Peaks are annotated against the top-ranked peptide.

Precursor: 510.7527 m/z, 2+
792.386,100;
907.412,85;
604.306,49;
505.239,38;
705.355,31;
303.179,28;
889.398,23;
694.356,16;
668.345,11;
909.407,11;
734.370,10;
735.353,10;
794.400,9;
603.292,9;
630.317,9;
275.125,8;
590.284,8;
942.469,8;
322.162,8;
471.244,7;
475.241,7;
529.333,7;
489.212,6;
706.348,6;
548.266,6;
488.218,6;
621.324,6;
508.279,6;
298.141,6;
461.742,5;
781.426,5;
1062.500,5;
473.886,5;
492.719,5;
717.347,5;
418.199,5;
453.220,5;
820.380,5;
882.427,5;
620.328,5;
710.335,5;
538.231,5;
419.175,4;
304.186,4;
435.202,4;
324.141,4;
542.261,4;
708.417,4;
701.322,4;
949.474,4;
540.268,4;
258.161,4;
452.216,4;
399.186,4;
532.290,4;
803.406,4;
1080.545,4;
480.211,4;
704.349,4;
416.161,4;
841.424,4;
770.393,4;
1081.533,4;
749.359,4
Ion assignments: 303.179 (y2), 418.199 (y3), 505.239 (y4), 604.306 (y5), 705.355 (y6), 792.386 (y7), 907.412 (y8), 603.292 (b6), 488.218 (y4-NH3), 889.398 (y8-H2O), 298.141 (b3-H2O), 399.186 (b4-H2O)
Likeliest peptide: IDSTVSDQR
Chance of being right: 0.99
Modified residues: none | Molecular formula: C40H69N13O18 | Calculated monoisotopic mass: 1019.4884 Da | Precursor mass error: +2.4 ppm | Matched intensity: 56% | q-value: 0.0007 | From protein: Plasma membrane calcium-transporting ATPase 1 (ATP2B1, P20020) | Organism: Homo sapiens | Measured neutral mass: 1019.491 Da | Specificity: one end was not made by the enzyme | Order not shown by the fragments: Q8-R9

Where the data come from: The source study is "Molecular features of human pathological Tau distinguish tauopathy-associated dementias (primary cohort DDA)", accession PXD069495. Sample species: Homo sapiens. Sample details: material: cerebral cortex; clinical group: chronic traumatic encephalopathy; extract: sarkosyl-insoluble fraction. Protease for the digest: trypsin. Instrument of acquisition: timsTOF Pro.